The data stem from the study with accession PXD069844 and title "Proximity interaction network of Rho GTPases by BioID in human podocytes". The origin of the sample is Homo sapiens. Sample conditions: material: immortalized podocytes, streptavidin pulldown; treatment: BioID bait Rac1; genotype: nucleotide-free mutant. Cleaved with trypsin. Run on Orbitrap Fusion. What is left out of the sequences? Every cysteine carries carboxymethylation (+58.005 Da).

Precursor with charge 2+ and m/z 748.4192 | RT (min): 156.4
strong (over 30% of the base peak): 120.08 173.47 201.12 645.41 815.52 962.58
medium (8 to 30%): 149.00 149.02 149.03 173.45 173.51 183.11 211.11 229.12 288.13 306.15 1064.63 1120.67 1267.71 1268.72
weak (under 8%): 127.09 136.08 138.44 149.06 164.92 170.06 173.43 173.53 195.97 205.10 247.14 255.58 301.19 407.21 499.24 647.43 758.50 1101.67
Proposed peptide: EVFGTFGIPFLLR
Chance of being right: 99%
Not ruled out: none in contention
Mods: none | Bond coverage: 6 of 12 | Protein's organism: Homo sapiens | Measured neutral mass: 1494.824 Da | Stretches of unproven order: E1-V2, G4-T5, P9-R13
Peak annotations:
- Imm-F, 120.08
- a2, 201.12
- internal FG, 205.10
- b2-H2O, 211.11
- b2, 229.12
- internal VF, 247.14
- internal FGT-H2O, 288.13
- internal FGT, 306.15
- y5, 645.41
- y6, 758.50
- y7, 815.52
- y8, 962.58
- y10, 1120.67
- y11, 1267.71
- y11 M+1, 1268.72